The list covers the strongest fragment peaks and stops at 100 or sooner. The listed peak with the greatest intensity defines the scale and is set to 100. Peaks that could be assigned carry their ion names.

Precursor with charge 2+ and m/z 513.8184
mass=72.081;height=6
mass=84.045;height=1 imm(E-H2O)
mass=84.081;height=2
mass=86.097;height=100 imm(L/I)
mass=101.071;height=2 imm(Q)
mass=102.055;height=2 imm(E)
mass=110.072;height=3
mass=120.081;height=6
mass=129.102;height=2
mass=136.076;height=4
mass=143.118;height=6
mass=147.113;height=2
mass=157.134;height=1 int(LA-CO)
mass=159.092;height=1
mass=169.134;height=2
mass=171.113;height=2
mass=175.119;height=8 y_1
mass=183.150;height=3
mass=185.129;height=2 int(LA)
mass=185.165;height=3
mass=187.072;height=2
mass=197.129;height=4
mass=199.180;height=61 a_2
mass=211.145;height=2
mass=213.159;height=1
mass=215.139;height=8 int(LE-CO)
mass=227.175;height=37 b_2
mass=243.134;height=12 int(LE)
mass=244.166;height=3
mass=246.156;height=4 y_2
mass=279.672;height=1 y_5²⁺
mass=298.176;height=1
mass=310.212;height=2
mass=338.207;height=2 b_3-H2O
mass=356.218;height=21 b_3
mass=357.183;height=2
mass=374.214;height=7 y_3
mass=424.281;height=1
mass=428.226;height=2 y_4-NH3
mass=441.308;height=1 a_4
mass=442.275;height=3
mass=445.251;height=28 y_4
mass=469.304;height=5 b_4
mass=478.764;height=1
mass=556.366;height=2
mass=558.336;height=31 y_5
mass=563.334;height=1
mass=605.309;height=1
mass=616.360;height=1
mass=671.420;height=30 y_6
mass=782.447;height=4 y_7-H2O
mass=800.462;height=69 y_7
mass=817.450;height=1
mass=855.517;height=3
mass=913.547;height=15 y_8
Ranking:
#1 ILELLAQAR (prob. 99%)
PTMs: none
Calculated monoisotopic mass: 1025.6233 Da
Mass error: -1.1 ppm
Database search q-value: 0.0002
Residues whose order the peaks leave open: none

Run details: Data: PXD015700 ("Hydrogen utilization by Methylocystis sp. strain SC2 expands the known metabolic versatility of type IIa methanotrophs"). Source organism: Methylocystis hydrogenophila. Experimental condition: strain: SC2; material: cells. Digested with trypsin. Instrument | Q Exactive.